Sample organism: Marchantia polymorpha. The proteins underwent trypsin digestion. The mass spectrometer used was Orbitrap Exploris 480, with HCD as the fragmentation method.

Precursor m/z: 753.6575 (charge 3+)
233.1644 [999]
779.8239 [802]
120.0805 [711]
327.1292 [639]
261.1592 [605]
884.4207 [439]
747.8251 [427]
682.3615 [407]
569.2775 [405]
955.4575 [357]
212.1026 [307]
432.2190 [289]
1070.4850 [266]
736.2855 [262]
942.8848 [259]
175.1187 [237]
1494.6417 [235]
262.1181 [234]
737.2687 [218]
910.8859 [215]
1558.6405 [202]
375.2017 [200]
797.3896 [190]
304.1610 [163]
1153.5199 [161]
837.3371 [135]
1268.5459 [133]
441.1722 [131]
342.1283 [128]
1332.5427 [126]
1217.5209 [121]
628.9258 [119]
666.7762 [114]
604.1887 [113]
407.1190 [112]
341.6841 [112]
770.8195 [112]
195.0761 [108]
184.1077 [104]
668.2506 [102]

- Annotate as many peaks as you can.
  175.1187 is y(1), 304.1610 is y(2), 432.2190 is y(3), 569.2775 is y(4), 682.3615 is y(5), 341.6841 is y(5)^2, 797.3896 is y(6), 884.4207 is y(7), 955.4575 is y(8), 1070.4850 is y(9), 1217.5209 is y(10), 1332.5427 is y(11), 666.7762 is y(11)^2, 1558.6405 is y(13), 779.8239 is y(13)^2, 837.3371 is y(14)^2, 942.8848 is y(16)^2, 628.9258 is y(16)^3, 261.1592 is b(2), 375.2017 is b(3), 1153.5199 is y(10)-CH4SO, 1268.5459 is y(11)-CH4SO, 1494.6417 is y(13)-CH4SO, 747.8251 is y(13)-CH4SO^2, 770.8195 is y(13)-H2O^2, 910.8859 is y(16)-CH4SO^2, 233.1644 is a(2), 184.1077 is int(NP-CO), 212.1026 is int(NP), 262.1181 is int(FN), 327.1292 is int(PND), 342.1283 is int(DPE), 441.1722 is int(NPND), 604.1887 is int(PEDM(ox)D), 668.2506 is int(PNDPED), 120.0805 is F immonium

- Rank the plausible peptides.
  IFNPNDPEDM(ox)DASDLHQER
Confidence: near certain, 99%